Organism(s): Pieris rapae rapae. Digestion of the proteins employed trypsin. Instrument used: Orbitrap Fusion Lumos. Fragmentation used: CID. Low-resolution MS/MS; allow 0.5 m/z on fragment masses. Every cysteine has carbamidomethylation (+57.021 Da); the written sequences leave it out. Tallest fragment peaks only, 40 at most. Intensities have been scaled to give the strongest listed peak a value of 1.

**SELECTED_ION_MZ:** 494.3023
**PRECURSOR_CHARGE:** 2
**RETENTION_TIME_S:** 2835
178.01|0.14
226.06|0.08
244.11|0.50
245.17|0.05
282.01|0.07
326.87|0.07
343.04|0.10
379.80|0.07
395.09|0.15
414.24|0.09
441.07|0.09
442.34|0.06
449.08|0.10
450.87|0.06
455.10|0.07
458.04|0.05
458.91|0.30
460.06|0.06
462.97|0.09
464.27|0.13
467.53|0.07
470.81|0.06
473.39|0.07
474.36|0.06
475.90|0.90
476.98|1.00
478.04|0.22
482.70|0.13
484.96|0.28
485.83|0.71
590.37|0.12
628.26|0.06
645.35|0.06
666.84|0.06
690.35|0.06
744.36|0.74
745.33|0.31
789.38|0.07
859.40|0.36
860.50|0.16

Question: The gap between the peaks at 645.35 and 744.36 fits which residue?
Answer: Peak-to-peak difference 99.01; matches valine (V), residue mass 99.07.

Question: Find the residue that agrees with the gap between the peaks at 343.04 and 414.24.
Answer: Taking the difference yields 71.20, in agreement with alanine (A), residue mass 71.04.

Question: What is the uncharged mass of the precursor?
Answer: The calculation (m/z − 1.00728) × 2 returns 986.590 Da.

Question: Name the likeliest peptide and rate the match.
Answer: KGLFQAVPK [firm, 99%]

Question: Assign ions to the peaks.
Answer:
ion	m/z
b7	744.36
y2	244.11
y8	859.40
b7 13C	745.33
y8 13C	860.50
y3	343.04
y4	414.24
y2-18	226.06
b3-17	282.01
b6-17	628.26
b6	645.35

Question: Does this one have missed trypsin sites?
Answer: Missed cleavages: 1; C-terminal to K1.

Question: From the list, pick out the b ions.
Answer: b6 and b7.

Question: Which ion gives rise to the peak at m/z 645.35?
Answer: Peak at m/z 645.35, assigned b6: the first 6 residues (KGLFQA), charge 1+.

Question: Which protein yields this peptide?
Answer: Nuclear receptor coactivator 6 TRADD-N domain-containing protein (PIBRA_LOCUS4331, A0A9P0TDB9, Pieris brassicae), residues 88 to 96 (shared; other genes: 1).